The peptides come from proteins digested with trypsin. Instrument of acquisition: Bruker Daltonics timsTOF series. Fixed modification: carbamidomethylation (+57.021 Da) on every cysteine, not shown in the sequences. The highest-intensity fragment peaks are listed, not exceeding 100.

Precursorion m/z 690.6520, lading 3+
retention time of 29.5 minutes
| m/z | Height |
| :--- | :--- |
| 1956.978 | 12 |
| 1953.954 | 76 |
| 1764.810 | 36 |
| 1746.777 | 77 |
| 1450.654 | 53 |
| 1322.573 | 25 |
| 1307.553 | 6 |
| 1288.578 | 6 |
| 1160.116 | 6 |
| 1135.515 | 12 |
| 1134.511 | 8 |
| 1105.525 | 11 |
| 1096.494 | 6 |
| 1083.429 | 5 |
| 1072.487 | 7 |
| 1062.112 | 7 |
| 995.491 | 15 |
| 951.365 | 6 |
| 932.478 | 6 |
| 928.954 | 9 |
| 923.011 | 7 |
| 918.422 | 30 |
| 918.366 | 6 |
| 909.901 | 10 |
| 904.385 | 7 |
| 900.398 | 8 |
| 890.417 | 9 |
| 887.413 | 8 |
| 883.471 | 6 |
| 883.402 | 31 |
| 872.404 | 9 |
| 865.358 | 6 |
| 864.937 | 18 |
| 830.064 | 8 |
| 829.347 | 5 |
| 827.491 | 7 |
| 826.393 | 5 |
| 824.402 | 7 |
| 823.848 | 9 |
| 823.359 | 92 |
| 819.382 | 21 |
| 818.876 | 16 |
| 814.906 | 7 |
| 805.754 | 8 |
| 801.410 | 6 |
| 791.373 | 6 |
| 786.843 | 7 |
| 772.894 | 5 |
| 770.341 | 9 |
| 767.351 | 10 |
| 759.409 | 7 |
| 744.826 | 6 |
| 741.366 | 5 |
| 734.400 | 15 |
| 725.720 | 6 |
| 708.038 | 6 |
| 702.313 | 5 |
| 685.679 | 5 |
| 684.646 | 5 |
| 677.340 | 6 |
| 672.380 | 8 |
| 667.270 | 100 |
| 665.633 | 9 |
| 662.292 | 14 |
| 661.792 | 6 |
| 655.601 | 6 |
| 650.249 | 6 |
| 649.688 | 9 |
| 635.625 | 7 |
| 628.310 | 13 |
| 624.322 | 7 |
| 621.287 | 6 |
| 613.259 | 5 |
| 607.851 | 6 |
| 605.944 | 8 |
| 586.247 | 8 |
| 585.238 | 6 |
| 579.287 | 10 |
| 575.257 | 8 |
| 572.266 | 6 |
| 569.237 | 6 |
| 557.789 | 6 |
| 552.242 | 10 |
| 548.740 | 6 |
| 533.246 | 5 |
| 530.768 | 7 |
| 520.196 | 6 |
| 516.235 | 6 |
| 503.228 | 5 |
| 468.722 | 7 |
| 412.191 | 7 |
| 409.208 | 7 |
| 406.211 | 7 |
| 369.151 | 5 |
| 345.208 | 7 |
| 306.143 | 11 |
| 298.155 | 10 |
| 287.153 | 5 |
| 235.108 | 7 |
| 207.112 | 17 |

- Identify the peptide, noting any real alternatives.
  1) SFAQWKPECIGVDSGCTK, very strong

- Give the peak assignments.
  m/z 207.112: a2
m/z 235.108: b2
m/z 306.143: b3
m/z 412.191: y8^2+
m/z 468.722: y9^2+
m/z 533.246: int FAQW
m/z 548.740: y10^2+
m/z 552.242: y5
m/z 613.259: y11^2+
m/z 650.249: y6-NH3
m/z 661.792: y12^2+
m/z 667.270: y6
m/z 684.646: precursor-H2O^3+
m/z 818.876: y14^2+
m/z 819.382: y14^2+ iso1
m/z 823.359: y8
m/z 909.901: y16-NH3^2+
m/z 918.422: y16^2+
m/z 1096.494: y10
m/z 1134.511: b9
m/z 1135.515: b9 iso1
m/z 1322.573: y12
m/z 1450.654: y13
m/z 1746.777: y15-H2O
m/z 1764.810: y15

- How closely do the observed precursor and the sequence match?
  theoretical_mz=690.6522; error=-0.2 ppm.

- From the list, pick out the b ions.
  b2, b3 and b9.

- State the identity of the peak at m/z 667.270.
  The peak at m/z 667.270 is assigned to y6, which represents the last 6 residues (DSGCTK), charge 1+.